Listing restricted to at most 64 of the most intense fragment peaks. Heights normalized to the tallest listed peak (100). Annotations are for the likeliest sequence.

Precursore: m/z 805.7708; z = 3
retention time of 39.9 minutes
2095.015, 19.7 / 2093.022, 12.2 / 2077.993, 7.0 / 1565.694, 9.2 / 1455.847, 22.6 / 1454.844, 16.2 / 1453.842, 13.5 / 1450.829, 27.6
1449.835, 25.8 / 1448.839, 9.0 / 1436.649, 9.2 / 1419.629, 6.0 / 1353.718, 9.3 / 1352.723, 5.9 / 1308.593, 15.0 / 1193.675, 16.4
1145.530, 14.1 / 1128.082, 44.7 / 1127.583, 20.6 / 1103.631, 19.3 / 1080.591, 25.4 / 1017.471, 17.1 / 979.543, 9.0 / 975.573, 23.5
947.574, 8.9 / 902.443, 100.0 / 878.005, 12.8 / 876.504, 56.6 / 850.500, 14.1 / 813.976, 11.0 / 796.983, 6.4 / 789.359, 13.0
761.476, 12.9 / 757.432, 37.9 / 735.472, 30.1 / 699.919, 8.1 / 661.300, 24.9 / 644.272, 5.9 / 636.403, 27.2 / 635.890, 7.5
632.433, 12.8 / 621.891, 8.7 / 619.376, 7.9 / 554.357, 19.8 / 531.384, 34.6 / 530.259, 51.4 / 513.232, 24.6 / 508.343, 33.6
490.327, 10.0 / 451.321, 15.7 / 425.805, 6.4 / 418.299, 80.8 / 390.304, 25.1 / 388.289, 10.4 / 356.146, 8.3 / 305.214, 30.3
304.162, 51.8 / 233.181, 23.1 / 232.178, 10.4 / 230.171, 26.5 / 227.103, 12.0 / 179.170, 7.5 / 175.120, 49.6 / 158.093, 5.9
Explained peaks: y7 (902.443) | b1 (418.299) | y2 (304.162) | y4 (530.259) | y1 (175.120) | b7++ (757.432) | whole tag (305.214) | a1 (390.304) | y5 (661.300) | y4-NH3 (513.232) | b4++ (554.357) | y8 (1017.471) | y10 (1308.593) | y9 (1145.530) | y6 (789.359) | b9++ (878.005) | int(PE) (227.103) | b8++ (813.976) | b3++ (490.327) | y12 (1565.694) | y11 (1436.649) | int(PEE) (356.146) | b6++ (699.919) | b5++ (635.890) | b2++ (425.805) | y11-NH3 (1419.629) | y5-NH3 (644.272) | y1-NH3 (158.093)
Sequence: (tmtpro)-LK(tmtpro)EQYQDLQMPEER
ID confidence: 99%
PTMs: a TMTpro tag on the N-terminus and a TMTpro tag on K2 | Calculated monoisotopic mass: 2414.2761 Da | Precursor mass error: +6.0 ppm | Explained intensity: 50% | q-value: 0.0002 | Protein: Plakophilin-2 (Pkp2, Q9CQ73) | Position in protein: 569-582 | Residues the ladder does not order: P11-E12
Looks chimeric with: (tmtpro)-LITEDVQGK(tmtpro), charge 2, m/z 805.99; its peaks: y1 (451.321) | y2 (508.343) | b2 (531.384) | b3 (632.433) | y3 (636.403) | y4 (735.472) | b4 (761.476) | y5 (850.500) | b5 (876.504) | b6 (975.573) | y6 (979.543) | y7 (1080.591) | b7 (1103.631) | y8 (1193.675)

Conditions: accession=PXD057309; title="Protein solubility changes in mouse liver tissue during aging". Material from Mus musculus was analysed. Sample conditions: run type: fraction series; material: liver; fraction: 40. Proteolytic enzyme: trypsin. The spectra come from Orbitrap Exploris 480, and fragmentation was by HCD.